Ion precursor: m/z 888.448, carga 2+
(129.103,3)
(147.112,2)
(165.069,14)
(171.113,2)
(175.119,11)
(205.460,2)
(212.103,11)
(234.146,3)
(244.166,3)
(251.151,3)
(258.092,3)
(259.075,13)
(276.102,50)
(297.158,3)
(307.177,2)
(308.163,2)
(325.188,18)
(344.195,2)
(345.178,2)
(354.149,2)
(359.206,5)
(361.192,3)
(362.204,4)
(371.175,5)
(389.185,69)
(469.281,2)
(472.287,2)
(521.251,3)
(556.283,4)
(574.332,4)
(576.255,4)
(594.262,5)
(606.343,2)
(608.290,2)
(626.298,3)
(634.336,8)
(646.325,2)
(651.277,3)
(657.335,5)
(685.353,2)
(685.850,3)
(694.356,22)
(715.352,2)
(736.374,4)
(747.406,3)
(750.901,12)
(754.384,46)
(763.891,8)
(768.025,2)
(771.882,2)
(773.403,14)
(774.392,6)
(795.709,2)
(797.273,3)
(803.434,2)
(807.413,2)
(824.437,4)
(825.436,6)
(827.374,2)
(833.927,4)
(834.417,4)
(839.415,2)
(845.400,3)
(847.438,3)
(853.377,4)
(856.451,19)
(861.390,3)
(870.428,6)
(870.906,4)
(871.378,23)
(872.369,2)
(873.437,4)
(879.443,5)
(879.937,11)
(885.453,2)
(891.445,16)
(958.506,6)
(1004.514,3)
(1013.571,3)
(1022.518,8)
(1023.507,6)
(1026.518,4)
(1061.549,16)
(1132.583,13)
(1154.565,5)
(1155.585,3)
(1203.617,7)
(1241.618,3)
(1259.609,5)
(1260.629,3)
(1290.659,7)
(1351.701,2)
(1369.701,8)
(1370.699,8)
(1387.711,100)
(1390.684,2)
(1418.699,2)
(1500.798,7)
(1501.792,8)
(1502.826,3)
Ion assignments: y(1)+ = 147.112, y(2)+ = 234.146, y(3)+ = 362.204, y(5)+ = 556.283, y(6)+ = 657.335, y(7)+ = 754.384, y(8)+ = 891.445, y(9)+ = 1004.514, y(10)+ = 1061.549, y(11)+ = 1132.583, y(12)+ = 1203.617, y(13)+ = 1290.659, y(14)+ = 1387.711, y(14)++ = 694.356, y(15)+ = 1500.798, y(15)++ = 750.901, b(2)+ = 276.102, b(3)+ = 389.185, b(7)+ = 715.352, b(9)+ = 885.453, b(10)+ = 1022.518, b(15)++ = 771.882, y(1)-H2O+ = 129.103, y(3)-H2O+ = 344.195, y(3)-NH3+ = 345.178, y(7)-H2O+ = 736.374, y(8)-H2O+ = 873.437, y(14)-H2O+ = 1369.701, y(14)-NH3+ = 1370.699, y(14)-H2O++ = 685.353, y(14)-NH3++ = 685.850, b(2)-CH4SO+ = 212.103, b(2)-H2O+ = 258.092, b(2)-NH3+ = 259.075, b(3)-CH4SO+ = 325.188, b(3)-H2O+ = 371.175, b(6)-H2O+ = 626.298, b(10)-CH4SO+ = 958.506, b(13)-H2O+ = 1259.609, a(3)+ = 361.192, prec-CH4SO++ = 856.451, prec-H2O++ = 879.443, prec-NH3++ = 879.937, internal-GL = 171.113, internal-LH = 251.151, internal-PTGHQ = 521.251, y(15)+ isotope = 1501.792
Leading candidate: M(ox)QLPSAAGLHPTGHQSK
Est. probability: 0.99
Also possible: none close
Modified residues: oxidation on M1 | Elemental formula: C75H122N24O24S | Backbone bonds with an ion: 14 of 16 | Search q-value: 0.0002 | From protein: Ribosome biogenesis regulatory protein homolog (RRS1, Q15050) | Location: 199-215 | Protein's organism: Homo sapiens | Precursor neutral mass: 1774.881 Da | Residues whose order the peaks leave open: M1-Q2, G13-H14

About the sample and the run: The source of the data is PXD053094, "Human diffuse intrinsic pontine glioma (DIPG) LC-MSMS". The sample under study is from Homo sapiens. Recorded for this sample: material: anti-Flag immunoprecipitate from whole-cell lysate; extract: Flag affinity pull-down, SDS-PAGE gel bands. The protein sample was treated with trypsin for digestion. MS2 spectra: HCD, acquired on Q Exactive HF.